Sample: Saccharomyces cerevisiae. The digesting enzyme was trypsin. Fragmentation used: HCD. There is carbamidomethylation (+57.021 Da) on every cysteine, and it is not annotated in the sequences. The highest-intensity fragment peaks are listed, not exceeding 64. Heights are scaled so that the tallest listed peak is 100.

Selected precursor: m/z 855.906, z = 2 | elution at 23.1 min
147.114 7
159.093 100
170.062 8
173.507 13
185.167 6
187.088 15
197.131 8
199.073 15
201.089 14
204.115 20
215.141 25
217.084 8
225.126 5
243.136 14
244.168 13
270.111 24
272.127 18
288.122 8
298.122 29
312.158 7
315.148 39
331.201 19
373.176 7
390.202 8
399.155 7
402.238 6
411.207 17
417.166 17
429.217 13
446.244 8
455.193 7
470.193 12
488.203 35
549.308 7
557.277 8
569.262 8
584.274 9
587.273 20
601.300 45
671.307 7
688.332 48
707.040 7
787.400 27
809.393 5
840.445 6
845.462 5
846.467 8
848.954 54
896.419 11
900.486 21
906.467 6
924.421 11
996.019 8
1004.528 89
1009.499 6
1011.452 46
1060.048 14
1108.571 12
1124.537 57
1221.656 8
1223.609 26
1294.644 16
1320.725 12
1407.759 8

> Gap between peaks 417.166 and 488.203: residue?
A residue mass of 71.037, that of alanine (A), matches the observed gap of 71.037.

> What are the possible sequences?
DTAEAVISDEMFASPK
Confidence: 0.99
Next best: none

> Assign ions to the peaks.
  147.114 y1
  244.168 y2
  331.201 y3
  402.238 y4
  549.308 y5
  809.393 y7
  924.421 y8
  1011.452 y9
  1124.537 y10
  1223.609 y11
  1294.644 y12
  217.084 b2
  288.122 b3
  417.166 b4
  488.203 b5
  587.273 b6
  199.073 b2-H2O
  270.111 b3-H2O
  399.155 b4-H2O
  470.193 b5-H2O
  569.262 b6-H2O
  272.127 internal-AEA
  373.176 internal-TAEA

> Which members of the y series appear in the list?
y1, y2, y3, y4, y5, y7, y8, y9, y10, y11 and y12.

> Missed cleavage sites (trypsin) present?
No site was missed.